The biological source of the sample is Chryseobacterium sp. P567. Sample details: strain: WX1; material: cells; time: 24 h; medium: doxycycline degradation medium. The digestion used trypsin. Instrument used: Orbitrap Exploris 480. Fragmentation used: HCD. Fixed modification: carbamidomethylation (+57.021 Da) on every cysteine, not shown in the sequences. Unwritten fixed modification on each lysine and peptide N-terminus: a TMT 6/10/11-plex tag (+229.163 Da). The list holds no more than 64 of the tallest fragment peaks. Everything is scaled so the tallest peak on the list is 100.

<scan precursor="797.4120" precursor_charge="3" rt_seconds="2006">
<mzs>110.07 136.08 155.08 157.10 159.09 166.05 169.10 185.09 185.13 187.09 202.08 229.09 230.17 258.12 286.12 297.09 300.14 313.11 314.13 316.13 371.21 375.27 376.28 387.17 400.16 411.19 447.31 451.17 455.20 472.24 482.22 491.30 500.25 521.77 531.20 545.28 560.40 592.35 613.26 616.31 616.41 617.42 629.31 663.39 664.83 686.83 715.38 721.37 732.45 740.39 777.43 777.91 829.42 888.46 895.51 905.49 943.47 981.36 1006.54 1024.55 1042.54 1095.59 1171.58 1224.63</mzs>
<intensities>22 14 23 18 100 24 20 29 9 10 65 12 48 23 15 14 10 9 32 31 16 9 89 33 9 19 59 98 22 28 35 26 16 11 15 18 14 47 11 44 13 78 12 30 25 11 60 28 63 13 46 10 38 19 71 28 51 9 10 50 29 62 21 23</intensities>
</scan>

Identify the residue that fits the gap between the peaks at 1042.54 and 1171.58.
That is a gap of 129.04, so it matches glutamate (E) (residue mass 129.04).

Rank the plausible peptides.
* AEN(+0.98)AVNNVENSLQNATDK (confidence 0.95)

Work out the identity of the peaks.
230.17 = cleaved tag; 376.28 = y1; 491.30 = y2; 545.28 = b3; 592.35 = y3; 616.31 = b4; 663.39 = y4; 715.38 = b5; 777.43 = y5; 829.42 = b6; 888.46 = y6-NH3; 905.49 = y6; 943.47 = b7; 1042.54 = b8; 1171.58 = b9

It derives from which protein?
YtxH domain-containing protein (EU348_21415, A0A411DTF5, Chryseobacterium indologenes), residues 9 to 26.

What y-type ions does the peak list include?
y1, y2, y3, y4, y5 and y6.